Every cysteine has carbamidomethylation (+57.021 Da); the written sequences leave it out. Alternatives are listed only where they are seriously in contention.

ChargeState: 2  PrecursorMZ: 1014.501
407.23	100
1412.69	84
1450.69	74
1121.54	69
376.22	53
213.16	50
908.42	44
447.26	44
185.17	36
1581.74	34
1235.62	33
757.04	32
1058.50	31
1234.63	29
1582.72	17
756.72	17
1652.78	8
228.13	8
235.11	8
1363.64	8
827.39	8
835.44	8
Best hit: VLYAMSELGNDWNKPYK
Reliability: confident, 99%
Lower-ranked matches: none in contention
PTMs: none
Calculated mass: 2026.9822 Da
Share of listed intensity explained: 71%
Cleavages seen: 9 of 16
Observed mass: 2026.987 Da
Order not shown by the fragments: V1-L2, G9-D11, W12-K14, P15-K17
Ion assignments: {"185.17": "a2", "213.16": "b2", "235.11": "int. YA", "376.22": "b3", "407.23": "y3", "447.26": "b4", "835.44": "y6", "908.42": "y15(2+)", "1121.54": "y9", "1234.63": "y10", "1363.64": "y11", "1450.69": "y12", "1581.74": "y13", "1652.78": "y14"}

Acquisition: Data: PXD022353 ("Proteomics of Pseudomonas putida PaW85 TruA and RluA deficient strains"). The biological source of the sample is Pseudomonas putida KT2440. For digestion, trypsin was used. The experiment used LTQ Orbitrap XL as its mass spectrometer.